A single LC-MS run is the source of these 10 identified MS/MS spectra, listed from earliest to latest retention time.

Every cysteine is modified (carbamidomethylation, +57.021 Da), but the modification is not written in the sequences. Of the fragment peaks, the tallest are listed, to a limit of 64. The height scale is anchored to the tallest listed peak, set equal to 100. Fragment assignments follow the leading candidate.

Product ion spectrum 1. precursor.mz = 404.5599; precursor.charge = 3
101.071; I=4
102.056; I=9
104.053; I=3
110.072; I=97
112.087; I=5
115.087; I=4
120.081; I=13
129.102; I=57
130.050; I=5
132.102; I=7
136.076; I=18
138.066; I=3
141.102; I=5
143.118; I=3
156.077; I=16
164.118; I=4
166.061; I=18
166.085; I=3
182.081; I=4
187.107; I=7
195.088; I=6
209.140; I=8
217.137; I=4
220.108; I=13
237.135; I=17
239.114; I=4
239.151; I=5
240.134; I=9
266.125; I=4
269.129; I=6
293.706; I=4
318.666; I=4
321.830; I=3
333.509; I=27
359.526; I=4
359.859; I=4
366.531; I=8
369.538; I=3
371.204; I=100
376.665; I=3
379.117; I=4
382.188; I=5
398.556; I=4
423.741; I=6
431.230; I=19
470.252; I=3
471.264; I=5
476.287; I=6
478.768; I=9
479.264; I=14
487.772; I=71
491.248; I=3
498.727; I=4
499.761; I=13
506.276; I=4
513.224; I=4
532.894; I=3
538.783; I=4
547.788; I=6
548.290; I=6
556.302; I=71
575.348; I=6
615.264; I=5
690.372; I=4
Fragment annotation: 132.102 (y1), 476.287 (y4), 575.348 (y5), 690.372 (y6), 423.741 (y7^2), 487.772 (y8^2), 556.302 (y9^2), 371.204 (y9^3), 237.135 (b2), 318.666 (b5^2), 478.768 (y8-H2O^2), 479.264 (y8-NH3^2), 547.788 (y9-NH3^2), 209.140 (a2), 398.556 (parent-NH3^3), 266.125 (int(HQ)), 101.071 (imm Q), 110.072 (imm H), 112.087 (imm R-NH3), 548.290 (y9-NH3^2 iso1)
What it could be:
#1 VHQRDVTRSL as its M+1 isotope 0.99

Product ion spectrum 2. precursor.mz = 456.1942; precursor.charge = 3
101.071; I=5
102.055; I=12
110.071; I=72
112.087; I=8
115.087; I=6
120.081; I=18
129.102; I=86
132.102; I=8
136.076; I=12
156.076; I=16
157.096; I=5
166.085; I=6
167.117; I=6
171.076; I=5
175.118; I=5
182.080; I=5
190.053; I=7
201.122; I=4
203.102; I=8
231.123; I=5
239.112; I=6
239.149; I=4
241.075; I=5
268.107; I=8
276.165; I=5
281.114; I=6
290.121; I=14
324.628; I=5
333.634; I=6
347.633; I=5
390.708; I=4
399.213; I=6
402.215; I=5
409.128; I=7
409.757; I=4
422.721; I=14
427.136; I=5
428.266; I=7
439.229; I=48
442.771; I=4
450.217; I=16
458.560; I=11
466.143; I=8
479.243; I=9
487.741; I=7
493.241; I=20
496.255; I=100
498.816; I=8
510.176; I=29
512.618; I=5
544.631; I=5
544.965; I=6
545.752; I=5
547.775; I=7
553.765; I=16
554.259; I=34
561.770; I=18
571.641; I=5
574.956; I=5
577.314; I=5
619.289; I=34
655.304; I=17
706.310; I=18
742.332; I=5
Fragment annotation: 182.080 (y1), 439.229 (y3), 554.259 (y4), 655.304 (y5), 742.332 (y6), 427.136 (b3), 409.128 (b3-H2O), 510.176 (b4-H2O), 347.633 (b6-H2O^2), 102.055 (a1), 110.071 (imm H), 112.087 (imm R-NH3), 136.076 (imm Y)
What it could be:
#1 ECHTPSTDTRY 0.99

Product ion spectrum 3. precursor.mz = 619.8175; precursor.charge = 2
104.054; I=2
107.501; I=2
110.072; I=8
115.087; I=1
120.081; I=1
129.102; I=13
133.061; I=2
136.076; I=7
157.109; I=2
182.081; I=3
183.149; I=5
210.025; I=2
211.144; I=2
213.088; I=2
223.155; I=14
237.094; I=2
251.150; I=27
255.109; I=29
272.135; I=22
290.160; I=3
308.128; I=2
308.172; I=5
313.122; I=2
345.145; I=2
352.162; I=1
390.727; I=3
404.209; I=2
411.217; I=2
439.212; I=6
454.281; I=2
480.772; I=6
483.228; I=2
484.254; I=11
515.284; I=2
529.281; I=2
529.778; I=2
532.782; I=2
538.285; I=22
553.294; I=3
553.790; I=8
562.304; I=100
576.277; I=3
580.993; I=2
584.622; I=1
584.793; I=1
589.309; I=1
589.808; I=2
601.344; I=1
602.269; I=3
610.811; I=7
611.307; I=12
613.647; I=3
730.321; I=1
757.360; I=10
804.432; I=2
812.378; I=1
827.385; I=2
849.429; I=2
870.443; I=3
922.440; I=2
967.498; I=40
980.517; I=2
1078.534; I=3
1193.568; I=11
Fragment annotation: 182.081 (y1), 345.145 (y2), 757.360 (y7), 870.443 (y8), 967.498 (y9), 484.254 (y9^2), 562.304 (y10^2), 272.135 (b2), 390.727 (b7^2), 529.281 (b10^2), 553.790 (y10-NH3^2), 255.109 (b2-NH3), 352.162 (b3-NH3), 610.811 (parent-H2O^2), 611.307 (parent-NH3^2), 183.149 (int(PI-CO)), 211.144 (int(PI)), 136.076 (imm Y), 529.778 (b10^2 iso1)
What it could be:
#1 DRPIGGR[Dimethyl]GGYY 0.85
#2 something unlisted 0.15

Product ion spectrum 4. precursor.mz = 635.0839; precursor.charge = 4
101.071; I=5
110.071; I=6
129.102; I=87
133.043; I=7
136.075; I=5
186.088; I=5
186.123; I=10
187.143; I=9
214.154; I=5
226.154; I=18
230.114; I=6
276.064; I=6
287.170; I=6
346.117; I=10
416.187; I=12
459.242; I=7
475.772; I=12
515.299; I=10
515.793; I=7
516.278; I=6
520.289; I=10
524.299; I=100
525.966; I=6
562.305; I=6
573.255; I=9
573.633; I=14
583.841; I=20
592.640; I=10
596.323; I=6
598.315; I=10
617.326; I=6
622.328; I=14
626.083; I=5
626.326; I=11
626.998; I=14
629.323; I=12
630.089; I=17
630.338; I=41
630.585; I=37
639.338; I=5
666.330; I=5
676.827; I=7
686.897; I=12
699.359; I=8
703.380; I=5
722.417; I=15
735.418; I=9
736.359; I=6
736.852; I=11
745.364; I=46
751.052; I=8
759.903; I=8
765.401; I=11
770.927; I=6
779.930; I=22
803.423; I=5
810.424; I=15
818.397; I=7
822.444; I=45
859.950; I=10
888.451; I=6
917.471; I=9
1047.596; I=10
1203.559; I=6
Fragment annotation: 622.328 (y5), 735.418 (y6), 822.444 (y7), 475.772 (y8^2), 1047.596 (y9), 524.299 (y9^2), 759.903 (y13^2), 810.424 (y14^2), 859.950 (y15^2), 573.633 (y15^3), 287.170 (b3), 516.278 (b5), 617.326 (b6), 818.397 (b8), 917.471 (b9), 459.242 (b9^2), 745.364 (b14^2), 515.299 (y9-H2O^2), 515.793 (y9-NH3^2), 736.359 (b14-H2O^2), 736.852 (b14-NH3^2), 630.338 (parent-H2O^4), 630.585 (parent-NH3^4), 186.123 (int(GK)), 226.154 (int(PK)), 230.114 (int(TQ)), 101.071 (imm Q)
What it could be:
#1 TGKTQTSNVTNKNDPKSINSRVF as its M+1 isotope 0.99

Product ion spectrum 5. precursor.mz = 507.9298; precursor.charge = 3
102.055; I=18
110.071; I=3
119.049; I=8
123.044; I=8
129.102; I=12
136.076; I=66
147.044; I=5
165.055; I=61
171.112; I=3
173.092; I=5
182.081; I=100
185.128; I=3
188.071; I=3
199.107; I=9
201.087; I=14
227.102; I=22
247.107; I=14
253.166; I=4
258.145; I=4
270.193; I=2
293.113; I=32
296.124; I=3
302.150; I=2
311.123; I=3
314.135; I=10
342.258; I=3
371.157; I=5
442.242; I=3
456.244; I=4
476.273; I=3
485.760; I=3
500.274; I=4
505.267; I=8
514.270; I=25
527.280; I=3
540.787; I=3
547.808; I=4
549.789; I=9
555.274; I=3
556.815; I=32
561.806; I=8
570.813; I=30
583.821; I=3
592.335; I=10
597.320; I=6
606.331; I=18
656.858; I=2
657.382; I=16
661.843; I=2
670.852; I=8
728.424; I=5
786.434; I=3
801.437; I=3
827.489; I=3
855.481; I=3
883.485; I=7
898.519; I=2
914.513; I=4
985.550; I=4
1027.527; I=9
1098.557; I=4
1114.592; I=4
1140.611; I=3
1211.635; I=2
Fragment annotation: 182.081 (y1), 311.123 (y2), 270.193 (b2), 657.382 (b6), 883.485 (b8), 442.242 (b8^2), 485.760 (b9^2), 1027.527 (b10), 514.270 (b10^2), 1140.611 (b11), 570.813 (b11^2), 606.331 (b12^2), 670.852 (b13^2), 293.113 (y2-H2O), 253.166 (b2-NH3), 505.267 (b10-H2O^2), 561.806 (b11-H2O^2), 597.320 (b12-H2O^2), 661.843 (b13-H2O^2), 855.481 (a8), 171.112 (int(GL)), 173.092 (int(AE-CO)), 185.128 (int(LA)), 199.107 (int(PE-CO)), 201.087 (int(AE)), 227.102 (int(PE)), 258.145 (int(SGL)), 296.124 (int(PES-H2O)), 314.135 (int(PES)), 371.157 (int(PESG)), 555.274 (int(PESGLA)), 102.055 (imm E), 136.076 (imm Y)
What it could be:
#1 LRKMGAPESGLAEY 0.99

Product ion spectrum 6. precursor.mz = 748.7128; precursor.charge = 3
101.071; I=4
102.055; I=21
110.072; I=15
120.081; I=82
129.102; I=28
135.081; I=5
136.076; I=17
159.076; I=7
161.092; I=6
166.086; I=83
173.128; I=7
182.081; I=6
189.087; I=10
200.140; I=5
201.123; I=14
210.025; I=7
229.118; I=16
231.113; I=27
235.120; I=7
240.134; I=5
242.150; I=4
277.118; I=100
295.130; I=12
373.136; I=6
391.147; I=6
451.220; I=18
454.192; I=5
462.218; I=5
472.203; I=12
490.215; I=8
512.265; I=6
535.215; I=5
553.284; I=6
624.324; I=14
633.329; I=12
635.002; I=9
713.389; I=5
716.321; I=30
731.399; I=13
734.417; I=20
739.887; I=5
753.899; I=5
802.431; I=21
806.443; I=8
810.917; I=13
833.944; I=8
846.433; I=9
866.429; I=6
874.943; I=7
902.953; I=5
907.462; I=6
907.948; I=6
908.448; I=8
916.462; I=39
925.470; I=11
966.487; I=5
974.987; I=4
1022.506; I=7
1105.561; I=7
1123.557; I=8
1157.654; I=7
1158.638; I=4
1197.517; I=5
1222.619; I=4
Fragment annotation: 166.086 (y1), 295.130 (y2), 189.087 (b2), 391.147 (b4), 490.215 (b5), 731.399 (b7), 802.431 (b8), 1157.654 (b11), 753.899 (b14^2), 810.917 (b15^2), 846.433 (b16^2), 874.943 (b17^2), 925.470 (b18^2), 277.118 (y2-H2O), 373.136 (b4-H2O), 472.203 (b5-H2O), 713.389 (b7-H2O), 866.429 (b17-NH3^2), 916.462 (b18-H2O^2), 966.487 (b19-NH3^2), 161.092 (a2), 462.218 (a5), 159.076 (int(GT)), 173.128 (int(TV-CO)), 200.140 (int(AK)), 201.123 (int(TV)), 229.118 (int(VE)), 101.071 (imm Q), 102.055 (imm E), 120.081 (imm F), 136.076 (imm Y)
What it could be:
#1 TSDSVKLAKQVGYENAGTVEF as its M+1 isotope 0.99

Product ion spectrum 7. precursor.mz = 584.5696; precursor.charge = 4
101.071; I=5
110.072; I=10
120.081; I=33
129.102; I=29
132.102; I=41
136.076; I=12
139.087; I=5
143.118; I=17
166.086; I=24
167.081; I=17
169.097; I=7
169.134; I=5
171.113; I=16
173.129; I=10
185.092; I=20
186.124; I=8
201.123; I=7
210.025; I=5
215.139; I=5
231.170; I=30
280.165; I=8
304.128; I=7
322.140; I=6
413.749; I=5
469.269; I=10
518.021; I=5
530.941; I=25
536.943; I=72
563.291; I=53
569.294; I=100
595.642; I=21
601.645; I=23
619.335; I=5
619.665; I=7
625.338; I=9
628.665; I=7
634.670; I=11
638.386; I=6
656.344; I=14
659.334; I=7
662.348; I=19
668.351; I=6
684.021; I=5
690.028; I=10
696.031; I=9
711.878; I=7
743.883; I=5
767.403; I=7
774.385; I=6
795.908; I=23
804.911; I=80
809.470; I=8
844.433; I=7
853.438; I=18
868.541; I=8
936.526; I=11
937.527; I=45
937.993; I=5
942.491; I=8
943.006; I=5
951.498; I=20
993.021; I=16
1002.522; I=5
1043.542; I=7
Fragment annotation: 132.102 (y1), 231.170 (y2), 774.385 (b6), 711.878 (b11^2), 804.911 (b13^2), 536.943 (b13^3), 853.438 (b14^2), 569.294 (b14^3), 601.645 (b15^3), 951.498 (b16^2), 634.670 (b16^3), 668.351 (b17^3), 767.403 (b12-H2O^2), 795.908 (b13-H2O^2), 844.433 (b14-H2O^2), 942.491 (b16-H2O^2), 993.021 (b17-H2O^2), 1043.542 (b18-H2O^2), 215.139 (a2), 173.129 (int(VT-CO)), 201.123 (int(VT)), 110.072 (imm H)
What it could be:
#1 EIKKCDLHRLEEGPPVTTVL as its M+1 isotope 0.90

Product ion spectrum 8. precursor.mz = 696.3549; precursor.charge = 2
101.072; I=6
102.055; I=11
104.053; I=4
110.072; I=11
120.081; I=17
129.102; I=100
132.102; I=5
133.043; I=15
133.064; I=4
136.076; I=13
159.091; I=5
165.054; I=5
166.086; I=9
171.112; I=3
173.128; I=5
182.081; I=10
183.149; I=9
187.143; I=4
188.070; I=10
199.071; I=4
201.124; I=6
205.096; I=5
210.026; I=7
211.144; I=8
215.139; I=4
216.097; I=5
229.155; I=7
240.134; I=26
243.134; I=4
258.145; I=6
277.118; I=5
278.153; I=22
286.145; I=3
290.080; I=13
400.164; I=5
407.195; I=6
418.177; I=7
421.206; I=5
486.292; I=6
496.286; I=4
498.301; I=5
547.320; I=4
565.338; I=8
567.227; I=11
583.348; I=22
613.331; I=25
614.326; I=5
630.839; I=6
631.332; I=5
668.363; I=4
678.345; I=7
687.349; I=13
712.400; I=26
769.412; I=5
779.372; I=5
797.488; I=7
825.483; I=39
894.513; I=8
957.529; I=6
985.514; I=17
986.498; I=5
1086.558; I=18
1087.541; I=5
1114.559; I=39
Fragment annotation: 278.153 (y2), 407.195 (y3), 567.227 (y4), 779.372 (y6), 498.301 (b4), 613.331 (b5), 712.400 (b6), 825.483 (b7), 985.514 (b8), 1114.559 (b9), 102.055 (a1), 797.488 (a7), 1086.558 (a9), 687.349 (parent-H2O^2), 400.164 (int(CEK-H2O)), 418.177 (int(CEK)), 104.053 (imm M), 133.043 (imm C(cam))
What it could be:
#1 ERLVDVICEKM 0.95

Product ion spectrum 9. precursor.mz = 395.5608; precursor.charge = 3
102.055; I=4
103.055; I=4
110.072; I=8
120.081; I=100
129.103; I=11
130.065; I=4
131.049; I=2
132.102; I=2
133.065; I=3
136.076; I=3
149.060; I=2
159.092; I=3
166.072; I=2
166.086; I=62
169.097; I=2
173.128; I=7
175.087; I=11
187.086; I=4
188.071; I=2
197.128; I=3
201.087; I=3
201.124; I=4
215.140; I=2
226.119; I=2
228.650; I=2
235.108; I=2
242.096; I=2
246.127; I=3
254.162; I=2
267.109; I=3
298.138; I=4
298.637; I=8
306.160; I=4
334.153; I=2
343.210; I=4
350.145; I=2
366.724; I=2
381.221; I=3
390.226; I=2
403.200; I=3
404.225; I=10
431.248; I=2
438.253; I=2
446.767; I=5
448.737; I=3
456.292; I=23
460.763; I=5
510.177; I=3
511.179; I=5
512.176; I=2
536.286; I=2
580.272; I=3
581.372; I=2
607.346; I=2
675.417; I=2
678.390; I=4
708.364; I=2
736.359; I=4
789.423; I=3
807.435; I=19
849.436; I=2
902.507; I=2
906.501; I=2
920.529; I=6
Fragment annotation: 166.086 (y1), 607.346 (b5), 678.390 (b6), 807.435 (b7), 404.225 (b7^2), 920.529 (b8), 460.763 (b8^2), 789.423 (b7-H2O), 902.507 (b8-H2O), 201.087 (int(AE)), 267.109 (int(HE)), 102.055 (imm E), 110.072 (imm H), 120.081 (imm F)
What it could be:
#1 VKHELAEIVF 0.99

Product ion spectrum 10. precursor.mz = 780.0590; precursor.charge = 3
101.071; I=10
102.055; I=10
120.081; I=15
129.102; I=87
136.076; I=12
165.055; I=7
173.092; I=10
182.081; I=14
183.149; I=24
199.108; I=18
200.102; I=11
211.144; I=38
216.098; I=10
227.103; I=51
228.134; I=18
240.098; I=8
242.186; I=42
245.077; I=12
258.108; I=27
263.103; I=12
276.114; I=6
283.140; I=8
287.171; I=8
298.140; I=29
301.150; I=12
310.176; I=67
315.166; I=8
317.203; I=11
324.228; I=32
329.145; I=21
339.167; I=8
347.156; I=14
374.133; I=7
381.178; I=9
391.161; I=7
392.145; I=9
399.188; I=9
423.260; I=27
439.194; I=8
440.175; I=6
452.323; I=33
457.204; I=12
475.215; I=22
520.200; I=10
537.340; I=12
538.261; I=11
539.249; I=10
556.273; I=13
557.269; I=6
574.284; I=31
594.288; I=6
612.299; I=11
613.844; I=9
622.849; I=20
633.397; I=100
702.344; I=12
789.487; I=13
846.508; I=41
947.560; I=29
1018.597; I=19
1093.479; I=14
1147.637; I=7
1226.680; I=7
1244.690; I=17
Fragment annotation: 182.081 (y1), 310.176 (y2), 423.260 (y3), 633.397 (y5), 317.203 (y5^2), 789.487 (y7), 846.508 (y8), 947.560 (y9), 1018.597 (y10), 1147.637 (y11), 1244.690 (y12), 622.849 (y12^2), 347.156 (b4), 475.215 (b5), 574.284 (b6), 702.344 (b7), 1093.479 (b10), 1226.680 (y12-H2O), 613.844 (y12-H2O^2), 258.108 (b3-H2O), 329.145 (b4-H2O), 457.204 (b5-H2O), 556.273 (b6-H2O), 173.092 (int(TA)), 183.149 (int(PI-CO)), 199.108 (int(EP-CO)), 200.102 (int(AQ)), 211.144 (int(PI)), 216.098 (int(TGG)), 227.103 (int(EP)), 228.134 (int(QV)), 242.186 (int(LK)), 245.077 (int(DE)), 263.103 (int(FD)), 283.140 (int(TAQ-H2O)), 298.140 (int(PEA)), 301.150 (int(TAQ)), 315.166 (int(TGGV)), 324.228 (int(PIL)), 374.133 (int(FDE-H2O)), 391.161 (int(QFD)), 392.145 (int(FDE)), 399.188 (int(PEAT)), 452.323 (int(PILK)), 520.200 (int(QFDE)), 101.071 (imm Q), 102.055 (imm E), 120.081 (imm F), 136.076 (imm Y)
What it could be:
#1 SSTAQVQFDEPEATGGVPILKY as its M+1 isotope 0.99

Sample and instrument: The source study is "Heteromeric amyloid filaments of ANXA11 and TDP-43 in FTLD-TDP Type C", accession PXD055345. The sample is from Homo sapiens. Sample conditions: material: prefrontal cortex, sarkosyl-insoluble filament extract; clinical group: FTLD-TDP type C; extract: sarkosyl-insoluble, chymotrypsin digest; fraction: 3. Protein cleavage by chymotrypsin. MS/MS on Q Exactive Plus, fragmentation by HCD.